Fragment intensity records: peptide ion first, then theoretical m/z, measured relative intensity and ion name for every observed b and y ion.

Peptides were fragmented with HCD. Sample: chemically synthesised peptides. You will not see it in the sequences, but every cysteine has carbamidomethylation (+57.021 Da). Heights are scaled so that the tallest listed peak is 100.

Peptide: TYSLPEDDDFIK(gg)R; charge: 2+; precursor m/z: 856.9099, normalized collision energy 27
175.119 3 y1
265.118 19 b2
352.150 25 b3
417.257 3 y2
465.234 2 b4
530.341 2 y3
624.796 60 y9²⁺
677.409 5 y4
681.338 9 y10²⁺
724.854 3 y11²⁺
792.436 4 y5
806.386 1 y12²⁺
907.463 5 y6
1022.490 7 y7
1151.533 6 y8
1248.585 100 y9
1361.670 4 y10
1448.702 9 y11

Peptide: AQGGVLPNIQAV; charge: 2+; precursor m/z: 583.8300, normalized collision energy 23
118.086 9 y1
189.123 35 y2
200.103 23 b2
257.124 3 b3
314.146 4 b4
317.182 14 y3
413.214 27 b5
430.266 5 y4
526.298 55 b6
623.351 4 b7
641.362 100 y6
737.394 24 b8
754.446 29 y7
850.478 30 b9
967.557 4 y10
978.537 29 b10
1049.574 10 b11

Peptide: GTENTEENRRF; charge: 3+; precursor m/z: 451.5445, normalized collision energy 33
159.076 12 b2
296.669 14 y4²⁺
322.187 2 y2
361.191 10 y5²⁺
425.712 8 y6²⁺
476.236 22 y7²⁺
516.223 8 b9²⁺
533.257 66 y8²⁺
597.779 100 y9²⁺

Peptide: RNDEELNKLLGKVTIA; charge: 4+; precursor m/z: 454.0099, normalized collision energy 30
203.139 10 y2
271.151 24 b2
322.635 4 b5²⁺
386.178 100 b3
471.821 6 y9²⁺
500.246 5 b8²⁺
515.221 73 b4
528.842 8 y10²⁺
537.634 25 b14³⁺
556.788 52 b9²⁺
575.328 6 b15³⁺
585.384 18 y11²⁺
588.372 28 y6
613.330 18 b10²⁺
641.841 8 b11²⁺
644.263 72 b5
649.906 9 y12²⁺
701.456 7 y7
705.889 33 b12²⁺
755.423 23 b13²⁺
757.348 33 b6
805.947 8 b14²⁺
871.390 36 b7
999.485 14 b8

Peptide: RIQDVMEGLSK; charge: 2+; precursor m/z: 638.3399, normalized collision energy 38
147.113 34 y1
234.145 61 y2
270.192 2 b2
306.677 2 b5²⁺
347.229 5 y3
398.251 5 b3
404.250 13 y4
436.718 2 b7²⁺
465.229 1 b8²⁺
513.278 64 b4
533.293 5 y5
612.346 42 b5
664.333 2 y6
743.387 33 b6
763.402 3 y7
872.429 28 b7
878.429 1 y8
929.451 100 b8
1042.535 17 b9
1129.567 6 b10